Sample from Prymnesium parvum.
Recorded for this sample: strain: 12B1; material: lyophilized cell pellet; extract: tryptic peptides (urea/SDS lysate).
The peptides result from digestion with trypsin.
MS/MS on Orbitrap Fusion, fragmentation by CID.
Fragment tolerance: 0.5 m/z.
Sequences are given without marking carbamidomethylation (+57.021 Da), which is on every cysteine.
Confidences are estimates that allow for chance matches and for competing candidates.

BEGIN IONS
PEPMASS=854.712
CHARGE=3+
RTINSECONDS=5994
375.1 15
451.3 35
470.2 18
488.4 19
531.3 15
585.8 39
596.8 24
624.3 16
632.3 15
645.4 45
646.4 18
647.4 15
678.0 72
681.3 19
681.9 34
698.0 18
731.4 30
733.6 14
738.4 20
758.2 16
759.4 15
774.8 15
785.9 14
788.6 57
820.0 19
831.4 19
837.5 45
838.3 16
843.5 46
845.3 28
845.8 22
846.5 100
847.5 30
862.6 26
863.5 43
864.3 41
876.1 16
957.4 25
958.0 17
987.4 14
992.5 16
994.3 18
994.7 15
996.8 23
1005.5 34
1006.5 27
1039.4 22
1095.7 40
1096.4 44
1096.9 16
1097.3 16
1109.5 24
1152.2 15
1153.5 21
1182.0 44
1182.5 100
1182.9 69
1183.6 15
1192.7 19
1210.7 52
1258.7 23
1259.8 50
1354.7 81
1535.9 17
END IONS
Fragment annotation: 645.4 = y6, 1182.0 = y20++, 1095.7 = y18++, 1005.5 = y9, 845.3 = y8, 1006.5 = y9 M+1, 957.4 = y16++, 738.4 = y13++, 681.3 = y12++, 470.2 = b5-NH3, 646.4 = y6 M+1, 624.3 = y11++, 758.2 = y7, 632.3 = b6-H2O, 531.3 = y5, 987.4 = y9-H2O
Suggested sequence: SLGDNYCDYIDKLCSLNNAGNR [0.90]
Mods: only the fixed ones
Bonds covered: 11 of 21
From protein: GH16 domain-containing protein (AB1Y20_003071, A0AB34JCJ9)
Measured neutral mass: 2561.114 Da
Residues the ladder does not order: S1-L2, G3-D4, N5-Y6, C7-Y9, K12-L13, N18-R22